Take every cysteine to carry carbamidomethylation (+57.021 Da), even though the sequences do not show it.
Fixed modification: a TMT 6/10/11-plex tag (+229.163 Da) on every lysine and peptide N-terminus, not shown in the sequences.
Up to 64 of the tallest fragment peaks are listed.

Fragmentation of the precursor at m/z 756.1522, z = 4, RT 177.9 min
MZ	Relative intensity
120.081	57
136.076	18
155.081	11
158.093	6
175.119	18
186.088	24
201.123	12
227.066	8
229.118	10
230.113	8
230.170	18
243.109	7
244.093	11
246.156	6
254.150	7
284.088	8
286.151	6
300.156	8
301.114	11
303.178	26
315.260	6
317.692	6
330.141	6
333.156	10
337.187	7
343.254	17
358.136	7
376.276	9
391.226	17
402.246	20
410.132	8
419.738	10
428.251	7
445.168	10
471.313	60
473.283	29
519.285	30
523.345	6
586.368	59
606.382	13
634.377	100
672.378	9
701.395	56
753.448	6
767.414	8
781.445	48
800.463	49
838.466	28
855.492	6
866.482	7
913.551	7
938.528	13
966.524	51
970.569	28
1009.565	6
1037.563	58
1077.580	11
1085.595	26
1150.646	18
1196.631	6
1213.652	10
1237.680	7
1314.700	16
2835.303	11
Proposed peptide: LQYFGQALSGGQDLTQDGLVDLAVGAR - near certain
PTMs: only the fixed ones | Chemical formula: C130[13C]4H214N35[15N]O43 | Cleavages seen: 22 of 26 | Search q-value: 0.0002 | Protein match: Integrin alpha-X (ITGAX, P20702) | Species: Homo sapiens
Peak assignments: 120.08 = imm. F, 136.08 = imm. Y, 158.09 = y1-NH3, 175.12 = y1, 186.09 = internal GQ, 201.12 = internal LS, 229.12 = internal DL, 230.11 = internal TQ, 230.17 = intact tag, 243.11 = internal GGQ, 244.09 = internal QD, 246.16 = y2, 286.15 = y3-NH3, 300.16 = internal DLA, 301.11 = internal GQD, 303.18 = y3, 315.26 = a1, 330.14 = internal SGGQ, 333.16 = internal FGQ, 343.25 = b1, 358.14 = internal GGQD, 402.25 = y4, 471.31 = b2, 473.28 = y5, 586.37 = y6, 606.38 = a3, 634.38 = b3, 701.40 = y7, 753.45 = a4, 781.45 = b4, 800.46 = y8, 838.47 = b5, 913.55 = y9, 938.53 = a6, 966.52 = b6, 970.57 = y10, 1009.57 = a7, 1037.56 = b7, 1085.60 = y11, 1150.65 = b8, 1196.63 = y12-NH3, 1213.65 = y12, 1237.68 = b9, 1314.70 = y13

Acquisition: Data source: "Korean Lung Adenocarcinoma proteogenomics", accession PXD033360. The sample under study is from Homo sapiens. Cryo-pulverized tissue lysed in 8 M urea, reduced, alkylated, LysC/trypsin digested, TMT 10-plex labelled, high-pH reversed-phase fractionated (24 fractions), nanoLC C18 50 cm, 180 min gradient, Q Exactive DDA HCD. Sample details: material: lung tissue; clinical group: never-smoker lung adenocarcinoma without EGFR or ALK alteration; extract: tryptic peptides, high-pH reversed-phase fraction, global proteome; fraction: 13. Protease for the digest: trypsin. Tandem mass spectra were obtained on Q Exactive by means of HCD fragmentation.